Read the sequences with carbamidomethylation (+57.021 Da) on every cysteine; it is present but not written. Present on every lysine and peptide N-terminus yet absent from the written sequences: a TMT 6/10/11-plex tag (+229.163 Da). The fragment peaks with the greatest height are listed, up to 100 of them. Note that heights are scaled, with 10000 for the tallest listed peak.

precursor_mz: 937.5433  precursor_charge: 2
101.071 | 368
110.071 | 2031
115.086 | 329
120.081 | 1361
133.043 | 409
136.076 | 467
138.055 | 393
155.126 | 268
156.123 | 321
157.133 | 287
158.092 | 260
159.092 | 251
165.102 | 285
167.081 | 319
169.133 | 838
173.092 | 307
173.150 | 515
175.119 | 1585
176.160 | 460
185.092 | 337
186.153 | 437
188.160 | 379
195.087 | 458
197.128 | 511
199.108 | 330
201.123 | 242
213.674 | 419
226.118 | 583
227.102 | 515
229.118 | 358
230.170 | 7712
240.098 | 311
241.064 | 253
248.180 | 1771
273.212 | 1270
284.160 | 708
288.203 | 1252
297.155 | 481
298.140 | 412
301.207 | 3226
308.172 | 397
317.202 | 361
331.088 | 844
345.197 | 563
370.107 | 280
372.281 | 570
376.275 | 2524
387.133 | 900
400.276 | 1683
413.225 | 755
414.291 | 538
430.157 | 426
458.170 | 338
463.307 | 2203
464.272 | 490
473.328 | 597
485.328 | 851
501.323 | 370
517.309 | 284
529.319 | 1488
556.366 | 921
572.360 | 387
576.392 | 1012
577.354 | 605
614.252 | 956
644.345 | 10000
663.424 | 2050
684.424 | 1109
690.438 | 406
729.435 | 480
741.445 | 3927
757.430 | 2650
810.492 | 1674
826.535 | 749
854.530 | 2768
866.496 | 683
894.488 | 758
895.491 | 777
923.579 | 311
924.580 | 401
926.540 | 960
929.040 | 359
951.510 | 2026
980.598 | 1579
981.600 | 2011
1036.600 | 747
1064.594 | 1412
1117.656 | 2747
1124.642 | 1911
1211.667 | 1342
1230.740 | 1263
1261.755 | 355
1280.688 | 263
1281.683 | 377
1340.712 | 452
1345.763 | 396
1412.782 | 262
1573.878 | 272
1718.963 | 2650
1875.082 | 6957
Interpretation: AVEDIHGLFSLSK, probability 99%
Modified residues: only the fixed ones; Formula: C80[13C]8H142N18[15N]2O24; Theoretical neutral mass: 1873.0715 Da; Intensity explained: 53%; Bonds covered: 12 of 12; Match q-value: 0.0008; Species: Homo sapiens; Neutral mass: 1873.072 Da; Residues the ladder does not order: none
Peaks accounted for:
m/z 110.071: immonium H
m/z 120.081: immonium F
m/z 195.087: internal HG
m/z 201.123: internal SL
m/z 229.118: internal VE
m/z 230.170: whole tag
m/z 273.212: a1
m/z 301.207: b1
m/z 308.172: internal IHG
m/z 372.281: a2
m/z 376.275: y1
m/z 400.276: b2
m/z 463.307: y2
m/z 501.323: a3
m/z 529.319: b3
m/z 576.392: y3
m/z 644.345: b4
m/z 663.424: y4
m/z 729.435: a5
m/z 757.430: b5
m/z 810.492: y5
m/z 866.496: a6
m/z 894.488: b6
m/z 895.491: b6 iso1
m/z 923.579: y6
m/z 951.510: b7
m/z 980.598: y7
m/z 1036.600: a8
m/z 1064.594: b8
m/z 1117.656: y8
m/z 1211.667: b9
m/z 1230.740: y9
m/z 1280.688: b10-H2O
m/z 1281.683: b10-H2O iso1
m/z 1345.763: y10
m/z 1573.878: y12

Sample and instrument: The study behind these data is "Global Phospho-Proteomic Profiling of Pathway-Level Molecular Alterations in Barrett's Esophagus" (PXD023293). The sample originates from Homo sapiens. enzyme=trypsin. Tandem mass spectra were obtained on Q Exactive HF-X. The software merged each recognised isotope cluster into one peak at charge 1.